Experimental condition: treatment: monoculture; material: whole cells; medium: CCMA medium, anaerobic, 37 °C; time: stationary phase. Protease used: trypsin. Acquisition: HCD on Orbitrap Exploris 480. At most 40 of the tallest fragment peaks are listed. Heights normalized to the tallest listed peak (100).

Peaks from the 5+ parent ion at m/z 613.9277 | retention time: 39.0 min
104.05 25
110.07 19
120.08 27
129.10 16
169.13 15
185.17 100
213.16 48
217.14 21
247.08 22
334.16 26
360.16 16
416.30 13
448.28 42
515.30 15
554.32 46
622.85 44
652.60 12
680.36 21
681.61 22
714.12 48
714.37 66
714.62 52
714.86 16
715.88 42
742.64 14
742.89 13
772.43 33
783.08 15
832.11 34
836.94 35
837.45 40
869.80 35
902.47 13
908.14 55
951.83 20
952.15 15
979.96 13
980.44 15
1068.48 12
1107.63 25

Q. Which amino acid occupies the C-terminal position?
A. Arginine, written R.

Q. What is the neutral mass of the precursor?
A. Applying (m/z − 1.00728) × 5 yields 3064.602 Da.

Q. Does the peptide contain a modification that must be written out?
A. No, there is none to report.

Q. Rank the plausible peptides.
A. VLMDLFEREFIEIADHPDVHKDKIR, firm

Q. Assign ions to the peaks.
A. 104.05 immonium M; 110.07 immonium H; 120.08 immonium F; 185.17 a2; 213.16 b2; 247.08 internal-MD; 360.16 internal-LMD; 416.30 y3; 448.28 y7²⁺; 554.32 y9²⁺; 622.85 y10²⁺; 680.36 y11²⁺; 715.88 y12²⁺; 772.43 y13²⁺; 783.08 y19³⁺; 832.11 y20³⁺; 836.94 y14²⁺; 837.45 y14²⁺ iso1; 869.80 y21³⁺; 908.14 y22³⁺; 951.83 y23³⁺; 1107.63 y9

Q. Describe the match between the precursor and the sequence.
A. m/z calculated: 613.9234. Resulting error: +7.1 ppm.

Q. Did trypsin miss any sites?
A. 3 missed: after R8, K21 and K23.